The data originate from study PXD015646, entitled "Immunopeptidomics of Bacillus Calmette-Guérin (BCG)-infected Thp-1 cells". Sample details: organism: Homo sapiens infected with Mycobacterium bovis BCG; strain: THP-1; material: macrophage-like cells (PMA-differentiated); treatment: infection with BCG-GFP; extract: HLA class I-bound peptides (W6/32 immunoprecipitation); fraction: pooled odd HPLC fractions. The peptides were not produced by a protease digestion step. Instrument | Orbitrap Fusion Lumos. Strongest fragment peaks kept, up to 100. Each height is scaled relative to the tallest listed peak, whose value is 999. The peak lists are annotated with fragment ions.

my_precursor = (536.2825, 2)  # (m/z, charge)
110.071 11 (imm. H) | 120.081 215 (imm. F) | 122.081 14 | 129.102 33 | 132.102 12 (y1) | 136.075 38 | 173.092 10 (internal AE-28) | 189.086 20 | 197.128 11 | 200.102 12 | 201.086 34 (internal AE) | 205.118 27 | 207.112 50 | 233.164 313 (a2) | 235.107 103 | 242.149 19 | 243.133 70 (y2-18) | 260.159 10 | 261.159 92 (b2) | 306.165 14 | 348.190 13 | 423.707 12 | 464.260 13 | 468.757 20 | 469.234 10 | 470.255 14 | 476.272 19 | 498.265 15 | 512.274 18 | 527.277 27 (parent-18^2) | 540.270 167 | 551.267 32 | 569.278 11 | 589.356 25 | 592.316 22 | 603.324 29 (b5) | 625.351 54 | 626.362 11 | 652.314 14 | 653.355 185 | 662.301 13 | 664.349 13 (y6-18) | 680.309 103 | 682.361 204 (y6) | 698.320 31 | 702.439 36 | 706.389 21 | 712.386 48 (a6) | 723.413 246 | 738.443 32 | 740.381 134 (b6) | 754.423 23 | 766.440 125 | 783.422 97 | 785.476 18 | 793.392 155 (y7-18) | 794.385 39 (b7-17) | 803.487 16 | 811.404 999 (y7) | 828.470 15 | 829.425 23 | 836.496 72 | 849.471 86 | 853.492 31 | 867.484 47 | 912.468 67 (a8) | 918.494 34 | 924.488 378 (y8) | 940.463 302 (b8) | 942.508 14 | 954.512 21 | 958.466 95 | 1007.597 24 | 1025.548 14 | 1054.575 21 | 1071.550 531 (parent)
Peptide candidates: {"FLEGRHAEL": 0.99}
Precursor error: -0.4 ppm | Bond coverage: 6 of 8 | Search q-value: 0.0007 | Observed mass: 1070.550 Da